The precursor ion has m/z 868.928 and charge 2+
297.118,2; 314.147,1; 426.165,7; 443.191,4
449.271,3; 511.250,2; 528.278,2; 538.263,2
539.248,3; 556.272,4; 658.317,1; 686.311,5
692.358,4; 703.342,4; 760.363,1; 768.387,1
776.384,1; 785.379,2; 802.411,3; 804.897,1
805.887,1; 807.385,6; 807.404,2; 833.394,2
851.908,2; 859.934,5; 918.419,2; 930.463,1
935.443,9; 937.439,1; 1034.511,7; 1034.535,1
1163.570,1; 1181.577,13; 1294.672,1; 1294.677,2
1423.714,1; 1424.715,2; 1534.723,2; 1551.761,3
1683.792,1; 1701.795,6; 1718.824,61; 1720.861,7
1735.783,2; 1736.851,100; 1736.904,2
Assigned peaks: 449.271 = y4; 692.358 = y6; 807.385 = y7; 935.443 = y8; 1034.511 = y9; 1181.577 = y10; 1294.672 = y11; 1423.714 = y12; 1551.761 = y13; 776.384 = y13++; 804.897 = y14++; 314.147 = b3; 443.191 = b4; 556.272 = b5; 703.342 = b6; 802.411 = b7; 930.463 = b8; 918.419 = y8-NH3; 1163.570 = y10-H2O; 1534.723 = y13-NH3; 297.118 = b3-NH3; 426.165 = b4-NH3; 538.263 = b5-H2O; 539.248 = b5-NH3; 686.311 = b6-NH3; 785.379 = b7-NH3; 528.278 = a5; 1736.851 = parent; 1424.715 = y12 iso1
Suggested sequence: QGQEIFVQDNESSKK
Match confidence: 99%
Competing matches: nothing close
Modifications: none | Intensity explained: 66% | Cleavages seen: 10 of 14 | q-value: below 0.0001 | Taxon: Chryseobacterium nematophagum | Precursor neutral mass: 1735.841 Da | Stretches of unproven order: N10-E11, S12-K15

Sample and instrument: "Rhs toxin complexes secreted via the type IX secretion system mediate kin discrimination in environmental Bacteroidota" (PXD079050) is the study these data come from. The sample comes from Chryseobacterium nematophagum. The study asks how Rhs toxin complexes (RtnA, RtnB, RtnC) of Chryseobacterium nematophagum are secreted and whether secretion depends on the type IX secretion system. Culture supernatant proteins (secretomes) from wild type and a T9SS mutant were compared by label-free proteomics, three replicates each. Digested with trypsin. The instrument used was timsTOF HT.